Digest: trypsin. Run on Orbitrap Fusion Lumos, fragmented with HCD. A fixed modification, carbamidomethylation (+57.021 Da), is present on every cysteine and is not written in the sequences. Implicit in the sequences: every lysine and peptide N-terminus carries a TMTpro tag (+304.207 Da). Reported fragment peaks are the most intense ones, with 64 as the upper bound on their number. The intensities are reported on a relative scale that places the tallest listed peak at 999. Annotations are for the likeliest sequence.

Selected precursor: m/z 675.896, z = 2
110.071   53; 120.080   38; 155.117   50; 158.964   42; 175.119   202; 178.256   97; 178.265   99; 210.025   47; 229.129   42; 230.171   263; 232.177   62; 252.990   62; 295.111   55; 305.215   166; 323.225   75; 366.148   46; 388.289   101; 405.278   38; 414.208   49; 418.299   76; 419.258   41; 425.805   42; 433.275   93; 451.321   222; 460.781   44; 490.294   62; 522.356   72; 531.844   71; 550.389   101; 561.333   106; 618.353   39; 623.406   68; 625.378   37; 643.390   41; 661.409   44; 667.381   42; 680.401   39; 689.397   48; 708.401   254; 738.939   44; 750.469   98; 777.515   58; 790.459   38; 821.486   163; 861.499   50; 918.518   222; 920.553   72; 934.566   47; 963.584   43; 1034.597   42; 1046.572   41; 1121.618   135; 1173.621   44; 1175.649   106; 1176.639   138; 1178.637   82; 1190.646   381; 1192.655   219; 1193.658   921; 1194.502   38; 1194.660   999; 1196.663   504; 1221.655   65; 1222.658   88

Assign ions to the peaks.
m/z 175.119: y1+ +R
m/z 643.390: y6+
m/z 790.459: y7+ +F
m/z 861.499: y8+ +A
m/z 918.518: y9+ +G
m/z 433.275: b1+ +Q
m/z 490.294: b2+ +G
m/z 561.333: b3+ +A
m/z 708.401: b4+ +F
m/z 821.486: b5+ +L
m/z 920.553: b6+ +V
m/z 1034.597: b7+ +N
m/z 229.129: y2-NH3+
m/z 414.208: y4-NH3+
m/z 405.278: a1+
m/z 667.381: prec-NH3++
m/z 120.080: F immonium
m/z 305.215: whole tag

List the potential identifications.
#1 QGAFLVNAAR: 0.99

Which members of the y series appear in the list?
y1, y6, y7, y8 and y9.